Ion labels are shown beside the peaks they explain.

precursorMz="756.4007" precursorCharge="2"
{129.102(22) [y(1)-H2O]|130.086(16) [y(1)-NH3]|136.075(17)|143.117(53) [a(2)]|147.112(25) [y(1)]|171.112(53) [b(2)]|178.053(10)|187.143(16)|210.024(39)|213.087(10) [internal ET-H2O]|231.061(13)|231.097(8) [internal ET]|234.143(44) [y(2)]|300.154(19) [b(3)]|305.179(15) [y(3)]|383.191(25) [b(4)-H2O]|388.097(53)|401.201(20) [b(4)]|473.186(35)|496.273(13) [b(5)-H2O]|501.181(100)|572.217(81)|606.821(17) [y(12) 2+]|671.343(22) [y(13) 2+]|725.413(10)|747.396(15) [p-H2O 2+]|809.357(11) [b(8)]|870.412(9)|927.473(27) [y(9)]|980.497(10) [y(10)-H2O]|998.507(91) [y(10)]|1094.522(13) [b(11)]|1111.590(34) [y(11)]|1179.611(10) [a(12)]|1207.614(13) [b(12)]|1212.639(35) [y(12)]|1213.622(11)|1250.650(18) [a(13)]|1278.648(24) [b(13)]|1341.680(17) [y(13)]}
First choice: GLETIASDVVSLASK with a sodium ion in place of a proton (+21.982 Da) (unlocalised), probability 90%
Source protein: Dihydrolipoyllysine-residue acetyltransferase component of pyruvate dehydrogenase complex, mitochondrial (Dlat, Q8BMF4)
Taxon: Mus musculus
Precursor neutral mass: 1510.787 Da

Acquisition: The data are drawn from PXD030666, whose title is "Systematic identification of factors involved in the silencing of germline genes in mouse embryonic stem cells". Sample: Mus musculus. Sample details: material: embryonic stem cells; genotype: Usp7 knockout; treatment: anti-USP7 immunoprecipitation; extract: USP7 immunoprecipitate. Enzymatic digestion was performed using trypsin. Measured on Q Exactive Plus.